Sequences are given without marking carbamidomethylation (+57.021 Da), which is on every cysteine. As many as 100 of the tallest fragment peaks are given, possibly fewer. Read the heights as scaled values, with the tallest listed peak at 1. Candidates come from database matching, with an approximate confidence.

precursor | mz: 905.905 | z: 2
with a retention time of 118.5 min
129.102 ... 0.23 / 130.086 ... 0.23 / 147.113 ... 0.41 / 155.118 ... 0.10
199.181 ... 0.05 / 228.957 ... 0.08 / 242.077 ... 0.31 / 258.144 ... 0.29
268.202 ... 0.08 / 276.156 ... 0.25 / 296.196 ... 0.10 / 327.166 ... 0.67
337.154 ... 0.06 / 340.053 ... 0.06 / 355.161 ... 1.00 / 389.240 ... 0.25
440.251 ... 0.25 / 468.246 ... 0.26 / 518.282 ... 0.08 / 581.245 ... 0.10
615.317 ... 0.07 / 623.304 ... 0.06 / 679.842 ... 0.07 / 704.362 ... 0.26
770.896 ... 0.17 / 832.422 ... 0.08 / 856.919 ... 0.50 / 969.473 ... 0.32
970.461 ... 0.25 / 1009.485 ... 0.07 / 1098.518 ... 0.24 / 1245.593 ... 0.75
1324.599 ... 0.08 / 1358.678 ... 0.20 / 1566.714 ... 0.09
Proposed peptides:
  GDS(ph)LIFEHQWELEK (prob. 0.99)
Modifications: phosphorylation on S3; Chemical formula: C79H116N19O28P; Monoisotopic mass: 1809.7975 Da; Intensity explained: 80%; Cleavages seen: 11 of 13; Protein match: Kinesin-like protein unc-104 (unc-104, P23678); Order taken from the database: G1-S3
Marked peaks:
129.102 → y1-H2O
130.086 → y1-NH3
147.113 → y1
242.077 → b3-H3PO4
258.144 → y2-H2O
276.156 → y2
340.053 → b3
355.161 → b4-H3PO4
389.240 → y3
468.246 → b5-H3PO4
518.282 → y4
581.245 → internal EHQW
615.317 → b6-H3PO4
623.304 → y9²⁺
679.842 → y10²⁺
704.362 → y5
770.896 → y12-H3PO4²⁺
832.422 → y6
856.919 → precursor-H3PO4²⁺
969.473 → y7
1009.485 → b9-H3PO4
1098.518 → y8
1245.593 → y9
1324.599 → b11-H3PO4
1358.678 → y10
1566.714 → b13-H3PO4

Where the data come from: Species: Caenorhabditis elegans. The enzyme used for digestion was trypsin. Spectra were recorded on Q Exactive HF using HCD fragmentation.